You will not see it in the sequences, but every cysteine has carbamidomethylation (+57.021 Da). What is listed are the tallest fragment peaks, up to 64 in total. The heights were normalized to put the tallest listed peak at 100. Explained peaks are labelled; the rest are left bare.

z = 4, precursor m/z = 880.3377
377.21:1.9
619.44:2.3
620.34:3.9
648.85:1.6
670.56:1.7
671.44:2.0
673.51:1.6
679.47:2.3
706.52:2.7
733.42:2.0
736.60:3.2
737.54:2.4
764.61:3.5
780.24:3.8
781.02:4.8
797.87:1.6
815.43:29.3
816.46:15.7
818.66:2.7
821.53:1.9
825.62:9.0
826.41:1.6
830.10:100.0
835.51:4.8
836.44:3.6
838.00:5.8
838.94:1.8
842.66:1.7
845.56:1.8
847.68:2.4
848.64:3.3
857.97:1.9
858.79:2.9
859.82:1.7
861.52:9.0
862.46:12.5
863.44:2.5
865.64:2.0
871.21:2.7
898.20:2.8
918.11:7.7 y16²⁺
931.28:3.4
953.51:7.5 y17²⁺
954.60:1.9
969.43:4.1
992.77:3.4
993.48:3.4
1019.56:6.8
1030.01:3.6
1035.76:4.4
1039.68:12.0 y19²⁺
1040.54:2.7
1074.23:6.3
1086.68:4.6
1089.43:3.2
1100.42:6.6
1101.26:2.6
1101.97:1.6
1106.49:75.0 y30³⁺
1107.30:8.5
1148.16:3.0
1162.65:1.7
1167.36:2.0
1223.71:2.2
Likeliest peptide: SNPDQADVDHDFVGDACDSDQDQDGDGHQDSR with an M+1 precursor [85%]
PTMs: only the fixed ones
Chemical formula: C136H197N45O64S
Calculated mass: 3516.3265 Da
Bonds covered: 4 of 31
Source protein: Cartilage oligomeric matrix protein (COMP, P49747)
Residues: 414-445
Protein's organism: Homo sapiens
Precursor neutral mass: 3517.322 Da (M+1 peak)

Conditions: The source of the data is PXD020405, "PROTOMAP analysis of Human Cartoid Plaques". The analysed material came from Homo sapiens. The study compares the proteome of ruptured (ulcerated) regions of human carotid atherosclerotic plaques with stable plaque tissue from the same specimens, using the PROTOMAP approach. Experimental condition: material: carotid atherosclerotic plaque tissue; clinical group: carotid atherosclerosis; method: SDS-PAGE in-gel tryptic digest, label-free LC-MS/MS; fraction: gel band 5. Protease for the digest: trypsin. Fragmentation = CID. The fragment scans are low resolution (about ±0.5 m/z).